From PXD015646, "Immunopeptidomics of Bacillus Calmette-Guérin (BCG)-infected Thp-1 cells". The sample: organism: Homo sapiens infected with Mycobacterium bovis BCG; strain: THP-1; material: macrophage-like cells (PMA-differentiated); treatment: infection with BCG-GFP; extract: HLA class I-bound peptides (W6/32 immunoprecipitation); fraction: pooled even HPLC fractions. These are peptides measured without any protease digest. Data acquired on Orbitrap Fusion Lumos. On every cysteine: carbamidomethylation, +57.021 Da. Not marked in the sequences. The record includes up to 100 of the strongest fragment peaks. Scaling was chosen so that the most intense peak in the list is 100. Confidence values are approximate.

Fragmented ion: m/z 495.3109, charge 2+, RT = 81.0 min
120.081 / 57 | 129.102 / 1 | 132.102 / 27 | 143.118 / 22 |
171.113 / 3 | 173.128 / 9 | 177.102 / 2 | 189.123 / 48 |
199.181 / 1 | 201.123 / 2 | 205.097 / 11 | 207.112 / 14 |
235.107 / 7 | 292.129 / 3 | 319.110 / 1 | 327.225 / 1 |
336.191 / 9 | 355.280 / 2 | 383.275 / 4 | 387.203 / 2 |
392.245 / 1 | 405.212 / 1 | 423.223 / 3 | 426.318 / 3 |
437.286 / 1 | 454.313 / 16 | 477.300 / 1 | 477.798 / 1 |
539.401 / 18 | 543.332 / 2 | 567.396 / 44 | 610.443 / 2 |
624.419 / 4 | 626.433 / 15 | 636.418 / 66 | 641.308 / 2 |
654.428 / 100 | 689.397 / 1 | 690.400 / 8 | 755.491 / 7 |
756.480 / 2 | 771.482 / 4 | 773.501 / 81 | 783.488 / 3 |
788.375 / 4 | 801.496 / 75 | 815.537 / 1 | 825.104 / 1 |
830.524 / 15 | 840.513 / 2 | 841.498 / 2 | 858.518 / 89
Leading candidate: RLIALSFGL
Match probability: 99%
Other possibilities: none found
PTMs: none | Chemical formula: C47H80N12O11 | Error: +0.3 ppm | Intensity explained: 91% | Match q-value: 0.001 | Protein match: Mitofusin-2 (MFN2, O95140)
Assigned peaks:
m/z 132.10: y1
m/z 189.12: y2
m/z 336.19: y3
m/z 423.22: y4
m/z 383.28: b3
m/z 454.31: b4
m/z 567.40: b5
m/z 654.43: b6
m/z 801.50: b7
m/z 858.52: b8
m/z 171.11: y2-H2O
m/z 405.21: y4-H2O
m/z 437.29: b4-NH3
m/z 636.42: b6-H2O
m/z 783.49: b7-H2O
m/z 392.25: b7-H2O++
m/z 840.51: b8-H2O
m/z 841.50: b8-NH3
m/z 355.28: a3
m/z 426.32: a4
m/z 539.40: a5
m/z 626.43: a6
m/z 773.50: a7
m/z 830.52: a8
m/z 173.13: internal LS-CO
m/z 177.10: internal FG-CO
m/z 201.12: internal LS
m/z 205.10: internal FG
m/z 207.11: internal SF-CO
m/z 235.11: internal SF
m/z 292.13: internal SFG
m/z 120.08: imm F